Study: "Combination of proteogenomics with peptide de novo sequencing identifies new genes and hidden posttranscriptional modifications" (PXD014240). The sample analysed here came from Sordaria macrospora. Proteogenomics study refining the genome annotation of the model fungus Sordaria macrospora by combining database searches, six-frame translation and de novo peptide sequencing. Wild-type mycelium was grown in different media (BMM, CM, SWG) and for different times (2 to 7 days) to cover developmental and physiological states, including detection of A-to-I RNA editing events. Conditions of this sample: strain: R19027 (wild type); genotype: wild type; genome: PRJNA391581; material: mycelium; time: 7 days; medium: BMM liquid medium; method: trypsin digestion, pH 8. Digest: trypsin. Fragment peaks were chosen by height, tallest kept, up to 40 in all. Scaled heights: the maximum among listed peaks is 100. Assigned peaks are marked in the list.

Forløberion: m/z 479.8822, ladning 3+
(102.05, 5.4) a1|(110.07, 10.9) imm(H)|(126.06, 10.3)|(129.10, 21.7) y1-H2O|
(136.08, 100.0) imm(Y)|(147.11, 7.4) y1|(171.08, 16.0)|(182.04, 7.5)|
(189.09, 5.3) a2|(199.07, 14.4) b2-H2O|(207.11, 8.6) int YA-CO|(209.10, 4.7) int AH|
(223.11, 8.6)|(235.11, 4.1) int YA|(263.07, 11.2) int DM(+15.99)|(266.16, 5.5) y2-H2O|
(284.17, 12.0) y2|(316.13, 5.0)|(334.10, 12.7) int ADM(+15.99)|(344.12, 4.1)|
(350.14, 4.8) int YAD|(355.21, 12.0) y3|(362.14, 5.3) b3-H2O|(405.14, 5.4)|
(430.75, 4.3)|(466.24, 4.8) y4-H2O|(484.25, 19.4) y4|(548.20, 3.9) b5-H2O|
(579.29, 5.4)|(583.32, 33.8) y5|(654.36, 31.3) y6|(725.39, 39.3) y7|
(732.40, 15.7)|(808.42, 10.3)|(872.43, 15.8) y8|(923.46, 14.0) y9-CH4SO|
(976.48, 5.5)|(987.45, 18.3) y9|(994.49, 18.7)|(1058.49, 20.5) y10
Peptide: ESYADM(+15.99)AAVEAHK
Reliability: very high
Elemental formula: C60H92N16O23S | Calculated mass: 1436.6242 Da | Precursor mass error: +0.4 ppm | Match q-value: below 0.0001 | Species: Sordaria macrospora | Observed mass: 1436.625 Da